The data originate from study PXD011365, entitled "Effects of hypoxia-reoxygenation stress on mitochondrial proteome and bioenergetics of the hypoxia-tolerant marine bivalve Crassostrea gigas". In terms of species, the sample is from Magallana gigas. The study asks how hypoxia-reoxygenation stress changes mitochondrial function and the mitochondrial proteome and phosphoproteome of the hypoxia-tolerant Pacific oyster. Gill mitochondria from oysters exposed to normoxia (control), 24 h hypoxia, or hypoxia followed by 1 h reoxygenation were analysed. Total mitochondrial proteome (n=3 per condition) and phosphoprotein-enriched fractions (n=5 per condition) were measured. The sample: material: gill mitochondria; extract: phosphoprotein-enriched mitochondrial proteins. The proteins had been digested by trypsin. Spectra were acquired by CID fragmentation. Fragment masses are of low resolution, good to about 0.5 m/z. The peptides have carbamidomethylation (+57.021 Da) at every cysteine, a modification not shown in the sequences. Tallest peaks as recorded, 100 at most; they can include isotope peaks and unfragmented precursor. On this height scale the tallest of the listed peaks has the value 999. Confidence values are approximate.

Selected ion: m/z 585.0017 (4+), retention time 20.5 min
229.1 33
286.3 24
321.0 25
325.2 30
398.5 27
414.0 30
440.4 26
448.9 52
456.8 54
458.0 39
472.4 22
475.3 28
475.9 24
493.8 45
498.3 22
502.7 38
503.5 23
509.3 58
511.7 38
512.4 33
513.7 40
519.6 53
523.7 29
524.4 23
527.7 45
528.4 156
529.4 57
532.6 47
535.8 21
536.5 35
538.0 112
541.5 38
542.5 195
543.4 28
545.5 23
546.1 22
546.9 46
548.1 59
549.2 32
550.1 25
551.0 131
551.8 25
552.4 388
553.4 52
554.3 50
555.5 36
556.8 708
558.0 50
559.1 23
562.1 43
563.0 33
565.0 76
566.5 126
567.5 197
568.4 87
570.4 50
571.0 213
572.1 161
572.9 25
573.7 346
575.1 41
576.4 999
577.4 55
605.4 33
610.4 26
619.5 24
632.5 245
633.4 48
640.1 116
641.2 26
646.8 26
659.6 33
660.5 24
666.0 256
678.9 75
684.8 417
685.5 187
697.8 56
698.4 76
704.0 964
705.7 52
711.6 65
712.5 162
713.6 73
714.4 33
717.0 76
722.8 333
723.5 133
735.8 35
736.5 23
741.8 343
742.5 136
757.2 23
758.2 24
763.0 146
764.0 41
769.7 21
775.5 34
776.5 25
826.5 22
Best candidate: GGGGGGGREQTCYNCGESGHIAR
Est. probability: 0.99
Modifications: only the fixed ones | Formula: C90H141N35O35S2 | Explained intensity: 20% | Bond coverage: 6 of 22 | Precursor neutral mass: 2335.978 Da | Specificity: one end was not made by the enzyme
Ion assignments:
684.8 → y18+++ or b9
741.8 → y21+++
722.8 → y20+++
632.5 → y11++
712.5 → y12++
528.4 → b12-H2O++
763.0 → y13++
640.1 → y6
538.0 → b8-H2O or b12++
641.2 → y6 M+1